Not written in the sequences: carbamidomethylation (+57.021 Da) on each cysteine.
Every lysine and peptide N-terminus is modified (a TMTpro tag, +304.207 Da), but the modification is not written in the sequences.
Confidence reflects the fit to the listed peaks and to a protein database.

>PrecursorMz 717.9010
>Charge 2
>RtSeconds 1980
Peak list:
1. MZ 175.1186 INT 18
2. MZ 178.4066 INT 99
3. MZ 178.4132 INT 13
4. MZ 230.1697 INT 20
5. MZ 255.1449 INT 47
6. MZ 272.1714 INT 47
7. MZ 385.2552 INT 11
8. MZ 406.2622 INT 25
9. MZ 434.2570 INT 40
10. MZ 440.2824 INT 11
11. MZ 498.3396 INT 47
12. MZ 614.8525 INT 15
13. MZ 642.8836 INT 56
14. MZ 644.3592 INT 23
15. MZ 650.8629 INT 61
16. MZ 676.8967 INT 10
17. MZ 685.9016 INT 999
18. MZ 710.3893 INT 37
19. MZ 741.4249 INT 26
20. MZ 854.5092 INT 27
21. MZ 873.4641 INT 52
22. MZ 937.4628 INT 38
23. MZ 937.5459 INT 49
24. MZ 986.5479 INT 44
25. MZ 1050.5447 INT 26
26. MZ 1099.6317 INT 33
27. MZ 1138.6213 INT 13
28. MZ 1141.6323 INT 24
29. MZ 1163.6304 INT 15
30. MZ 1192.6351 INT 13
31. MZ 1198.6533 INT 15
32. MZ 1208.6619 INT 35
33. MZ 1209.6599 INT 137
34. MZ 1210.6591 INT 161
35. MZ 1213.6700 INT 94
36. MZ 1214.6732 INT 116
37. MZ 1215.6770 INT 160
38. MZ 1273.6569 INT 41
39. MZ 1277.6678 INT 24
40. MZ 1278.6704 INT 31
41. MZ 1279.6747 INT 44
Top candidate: EM(ox)LGGEIIPR
Est. probability: 90%
Calculated mass: 1433.7873 Da | Error: +0.1 ppm | Share of listed intensity explained: 55% | Cleavages seen: 7 of 9 | Protein match: DNA damage-binding protein 1 (DDB1, Q16531) | Position in protein: 580-589 | Protein's organism: Homo sapiens | Observed mass: 1433.787 Da
Fragment assignments: {"y1": 175.1186, "y2": 272.1714, "y3": 385.2552, "y4": 498.3396, "y7": 741.4249, "y8": 854.5092, "b1": 434.2570, "b6": 937.4628, "b7": 1050.5447, "b8": 1163.6304, "y2-NH3": 255.1449, "y9-CH4SO": 937.5459, "b6-CH4SO": 873.4641, "b7-CH4SO": 986.5479, "b8-CH4SO": 1099.6317, "a1": 406.2622, "precursor-CH4SO^2": 685.9016}

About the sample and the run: The material is from Homo sapiens. Experimental condition: strain: HCT116; material: cell lysate; extract: soluble fraction after 48-58 °C heat gradient; multiplexed treatments: water control, O-acetyl-ADP-ribose, ADP-ribose, nicotinamide, NAD, AMP (1 mM each). Proteolysis: trypsin. Data were collected with HCD fragmentation on Orbitrap Fusion Lumos.